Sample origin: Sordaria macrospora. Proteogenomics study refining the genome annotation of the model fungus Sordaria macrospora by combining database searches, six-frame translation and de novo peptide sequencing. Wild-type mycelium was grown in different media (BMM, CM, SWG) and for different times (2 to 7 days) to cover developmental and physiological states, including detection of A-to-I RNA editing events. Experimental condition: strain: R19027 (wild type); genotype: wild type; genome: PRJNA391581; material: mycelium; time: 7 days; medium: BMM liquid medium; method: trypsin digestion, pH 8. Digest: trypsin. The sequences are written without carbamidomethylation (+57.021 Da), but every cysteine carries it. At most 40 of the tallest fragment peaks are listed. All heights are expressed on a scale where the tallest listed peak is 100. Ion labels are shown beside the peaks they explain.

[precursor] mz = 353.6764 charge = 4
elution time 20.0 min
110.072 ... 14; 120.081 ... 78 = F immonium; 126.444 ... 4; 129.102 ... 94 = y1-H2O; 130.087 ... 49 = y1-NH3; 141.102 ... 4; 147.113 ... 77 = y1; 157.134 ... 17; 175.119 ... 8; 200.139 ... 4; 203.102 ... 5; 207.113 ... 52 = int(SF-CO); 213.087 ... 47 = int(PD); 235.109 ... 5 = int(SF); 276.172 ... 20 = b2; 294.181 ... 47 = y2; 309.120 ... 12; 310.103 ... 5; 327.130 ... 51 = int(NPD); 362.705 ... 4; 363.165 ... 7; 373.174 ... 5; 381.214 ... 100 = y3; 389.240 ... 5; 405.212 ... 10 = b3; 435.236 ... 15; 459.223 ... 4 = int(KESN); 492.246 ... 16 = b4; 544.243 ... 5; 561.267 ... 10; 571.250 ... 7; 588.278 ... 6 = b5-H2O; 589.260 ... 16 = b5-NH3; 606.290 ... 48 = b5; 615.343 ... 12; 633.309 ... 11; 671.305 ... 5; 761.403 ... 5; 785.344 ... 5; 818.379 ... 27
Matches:
* FKESNPDNVSFK	99%
Modifications: none; Molecular formula: C63H94N16O21; Monoisotopic mass: 1410.6779 Da; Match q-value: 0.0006; Source protein: HMA domain-containing protein (SMACR_08246, A0A8S8ZQ87); Location: 30-41; Organism: Sordaria macrospora